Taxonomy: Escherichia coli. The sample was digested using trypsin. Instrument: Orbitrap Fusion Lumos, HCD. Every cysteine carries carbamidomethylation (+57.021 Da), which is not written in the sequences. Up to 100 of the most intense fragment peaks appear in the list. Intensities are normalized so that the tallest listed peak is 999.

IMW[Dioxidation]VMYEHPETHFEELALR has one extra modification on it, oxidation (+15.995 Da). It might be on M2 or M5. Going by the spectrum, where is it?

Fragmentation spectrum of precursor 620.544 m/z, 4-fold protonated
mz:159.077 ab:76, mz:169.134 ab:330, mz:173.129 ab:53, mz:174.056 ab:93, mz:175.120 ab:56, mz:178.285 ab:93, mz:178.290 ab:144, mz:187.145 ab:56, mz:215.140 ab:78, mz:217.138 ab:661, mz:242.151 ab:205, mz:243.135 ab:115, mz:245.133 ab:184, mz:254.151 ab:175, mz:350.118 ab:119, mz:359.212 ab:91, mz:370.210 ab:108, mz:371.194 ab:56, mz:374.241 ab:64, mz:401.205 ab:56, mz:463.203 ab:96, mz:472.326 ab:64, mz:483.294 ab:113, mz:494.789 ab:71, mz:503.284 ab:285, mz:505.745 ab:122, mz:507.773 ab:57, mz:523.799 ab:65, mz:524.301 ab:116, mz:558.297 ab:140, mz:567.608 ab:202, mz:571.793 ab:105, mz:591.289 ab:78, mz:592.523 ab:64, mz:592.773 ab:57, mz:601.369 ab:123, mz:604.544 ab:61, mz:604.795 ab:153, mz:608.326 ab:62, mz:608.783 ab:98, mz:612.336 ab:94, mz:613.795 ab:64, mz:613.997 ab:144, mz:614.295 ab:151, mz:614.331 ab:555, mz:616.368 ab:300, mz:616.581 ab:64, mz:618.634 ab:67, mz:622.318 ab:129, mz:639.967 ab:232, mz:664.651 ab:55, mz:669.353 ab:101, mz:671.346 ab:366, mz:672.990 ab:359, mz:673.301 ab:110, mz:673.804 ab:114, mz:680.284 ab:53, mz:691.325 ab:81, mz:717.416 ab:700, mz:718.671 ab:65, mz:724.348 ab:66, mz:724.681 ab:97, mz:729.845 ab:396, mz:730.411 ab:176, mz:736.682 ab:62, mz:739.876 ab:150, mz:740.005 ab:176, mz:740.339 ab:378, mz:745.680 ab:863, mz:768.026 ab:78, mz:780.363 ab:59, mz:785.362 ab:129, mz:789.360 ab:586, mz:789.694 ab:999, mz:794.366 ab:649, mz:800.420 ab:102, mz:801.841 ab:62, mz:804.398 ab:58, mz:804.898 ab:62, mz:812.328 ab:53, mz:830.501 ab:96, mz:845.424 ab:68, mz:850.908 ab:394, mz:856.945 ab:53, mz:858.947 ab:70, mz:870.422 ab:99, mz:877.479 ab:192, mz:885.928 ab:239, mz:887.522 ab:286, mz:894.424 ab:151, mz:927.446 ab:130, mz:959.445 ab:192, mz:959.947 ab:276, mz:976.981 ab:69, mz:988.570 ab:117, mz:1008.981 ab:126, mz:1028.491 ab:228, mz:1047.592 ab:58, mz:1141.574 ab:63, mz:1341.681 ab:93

The answer is M5, corresponding to IMW[Dioxidation]VM[Oxidation]YEHPETHFEELALR. y15^3 at 639.967, y16^3 at 672.990 and y17^3 at 745.680: consistent with M5, not with M2.

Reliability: 90%
Annotation: 175.120 (y1), 217.138 (a2), 245.133 (b2), 463.203 (b3), 472.326 (y4), 507.773 (y8^2), 558.297 (y9^2), 601.369 (y5), 604.544 (precursor-CH4SO^4), 604.795 (precursor-CH4SO^4 isotope), 639.967 (y15^3), 671.346 (y11^2), 672.990 (y16^3), 730.411 (y6), 739.876 (y12^2), 745.680 (y17^3), 789.360 (y18^3), 789.694 (y18^3 isotope), 801.841 (b12^2), 804.398 (y13^2), 804.898 (y13^2 isotope), 877.479 (y7), 885.928 (y14^2), 927.446 (y15-CH4SO^2), 959.445 (y15^2), 959.947 (y15^2 isotope), 976.981 (y16-CH4SO^2), 1008.981 (y16^2), 1341.681 (y11)